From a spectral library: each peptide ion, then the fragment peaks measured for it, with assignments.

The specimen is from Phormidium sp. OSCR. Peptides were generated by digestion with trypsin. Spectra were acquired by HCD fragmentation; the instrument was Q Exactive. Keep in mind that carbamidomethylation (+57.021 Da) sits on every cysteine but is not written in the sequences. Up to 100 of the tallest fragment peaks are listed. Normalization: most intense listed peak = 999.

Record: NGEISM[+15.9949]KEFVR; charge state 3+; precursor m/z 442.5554
69.071=26
70.029=52
70.066=426
72.081=404 "immonium V"
74.061=130
84.045=382 "immonium E-H2O"
84.081=352 "immonium K-NH3"
85.011=59
85.040=121
86.092=25
86.097=999 "immonium L/I"
88.040=349
92.017=135
96.903=32
101.071=280
102.055=121 "immonium E"
104.053=48 "immonium M"
110.071=183
115.087=95
116.071=29
120.081=238 "immonium F"
123.989=26
127.050=128
127.086=25
129.066=87
129.102=641
129.112=25 "immonium R"
130.065=26
130.086=100
132.081=84
136.076=317
141.066=24
141.102=57
143.081=96
143.118=78
145.061=152
147.113=72
154.050=74
155.081=221
157.134=48
158.060=69
158.093=81 "y_1-NH3"
159.076=49
159.092=155
169.062=26
169.134=25
170.060=375
171.076=90
172.071=190 "b_2"
173.055=152
173.129=60
175.119=561 "y_1"
186.087=77
186.124=57
187.108=50
190.082=98
197.129=148
201.123=325
210.025=456
212.041=72
212.103=57
212.139=26
214.156=55
229.119=27
235.074=61
240.099=24
266.078=46
272.170=122
274.187=59 "y_2"
283.103=105 "b_3-H2O"
285.039=28
288.204=25
290.145=24
301.114=90 "b_3"
325.188=28
339.700=50 "y_5++"
341.146=24
345.224=206
353.186=44
378.177=117
381.219=62 "y_6-CH4SO++"
413.219=74 "y_6++"
415.729=24
416.263=79
421.254=170 "y_3"
424.735=175 "y_7-CH4SO++"
425.251=84
433.764=84
456.733=179 "y_7++"
460.250=220
474.276=33
477.186=58
481.275=102 "y_8-CH4SO++"
513.278=65 "y_8++"
536.792=101
550.298=162 "y_4"
628.410=24
655.310=24
676.348=65
678.387=42 "y_5"
Probability: 0.99

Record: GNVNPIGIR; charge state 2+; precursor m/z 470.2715
70.029=74
70.062=24
70.066=635 "immonium P"
72.081=923 "immonium V"
74.061=62
75.056=46
84.045=168
84.081=198
86.097=827 "immonium L/I"
87.056=88 "immonium N"
88.040=190
96.903=56
101.071=80
102.055=69
110.072=110
112.087=49 "immonium R-NH3"
115.051=27
115.087=48
116.071=45
120.081=999
120.090=25
127.050=164
129.102=282
130.086=79
133.061=48
136.076=353
141.102=22
143.118=280 "int(IG-CO)"
144.077=21 "a_2"
147.113=129
155.045=159 "b_2-NH3"
157.097=47
157.133=58
158.092=74 "y_1-NH3"
159.076=48
167.081=111
169.097=51
171.112=50 "int(IG)"
172.071=689 "b_2"
173.128=73
175.119=360 "y_1"
183.149=68
185.056=56
185.092=85
185.165=57
186.123=83 "int(NV-CO)"
187.144=55
191.118=21
195.039=44
197.129=27
201.123=96
207.113=47
212.066=54
213.051=26
213.159=22
214.118=92 "int(NV)"
215.139=25
217.134=59
219.149=73
221.129=44
223.107=94
225.122=23
226.118=182
230.077=134
232.140=52
233.165=22
235.075=20
237.124=21
238.082=26
243.145=22 "a_3"
244.165=39
250.119=24
253.129=23 "b_3-H2O"
268.165=21 "int(PIG)"
271.139=99 "b_3"
278.184=163 "y_5++"
288.201=23 "y_2"
294.180=50
318.179=73
323.135=126
325.113=42
339.128=49
340.160=40
343.126=23
345.225=129 "y_3"
353.108=53
368.155=52 "b_4-NH3"
372.190=28
391.233=216
441.158=22
452.217=21
458.305=54 "y_4"
538.332=25 "y_5-NH3"
554.297=69
555.276=26
555.361=756 "y_5"
641.332=43
652.371=22 "y_6-NH3"
669.404=169 "y_6"
712.363=25
Probability: 0.99